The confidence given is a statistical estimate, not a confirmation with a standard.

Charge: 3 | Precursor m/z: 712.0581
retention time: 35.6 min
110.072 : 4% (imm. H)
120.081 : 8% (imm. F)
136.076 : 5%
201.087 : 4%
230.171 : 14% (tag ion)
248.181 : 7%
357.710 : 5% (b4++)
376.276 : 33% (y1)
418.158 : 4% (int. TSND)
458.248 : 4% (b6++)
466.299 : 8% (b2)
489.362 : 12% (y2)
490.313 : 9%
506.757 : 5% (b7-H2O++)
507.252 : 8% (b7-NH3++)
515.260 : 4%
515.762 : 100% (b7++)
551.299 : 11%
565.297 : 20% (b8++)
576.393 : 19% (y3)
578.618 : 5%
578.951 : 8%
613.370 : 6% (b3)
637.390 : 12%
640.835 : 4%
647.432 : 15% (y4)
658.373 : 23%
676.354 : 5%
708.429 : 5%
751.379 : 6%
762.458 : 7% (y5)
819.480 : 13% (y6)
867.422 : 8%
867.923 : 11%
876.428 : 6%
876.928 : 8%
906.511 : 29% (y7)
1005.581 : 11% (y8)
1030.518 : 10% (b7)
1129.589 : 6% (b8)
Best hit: (+229.16)-VHFTSNDVVSGDASIK(+229.16), 99%
Modified residues: a TMT 6/10/11-plex tag on the N-terminus and a TMT 6/10/11-plex tag on K16
Formula: C88[13C]8H154N22[15N]2O30
Precursor error: +2.5 ppm
Protein match: Coxsackie virus and adenovirus receptor-like 1 (Cxadrl1, G3V9H2)
Protein's organism: Rattus norvegicus
Stretches of unproven order: V1-H2, S5-N6

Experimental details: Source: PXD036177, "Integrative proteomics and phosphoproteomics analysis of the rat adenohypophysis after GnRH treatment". The sample was taken from Rattus norvegicus. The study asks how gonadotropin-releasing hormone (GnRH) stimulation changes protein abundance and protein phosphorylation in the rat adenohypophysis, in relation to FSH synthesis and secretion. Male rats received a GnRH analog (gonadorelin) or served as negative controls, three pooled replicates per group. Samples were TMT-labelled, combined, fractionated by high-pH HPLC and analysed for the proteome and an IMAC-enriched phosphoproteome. Sample conditions: material: adenohypophysis; multiplexed conditions: negative control and GnRH (gonadorelin) treated. Digestion: trypsin. The instrument in this experiment was Q Exactive HF; ions were fragmented by HCD.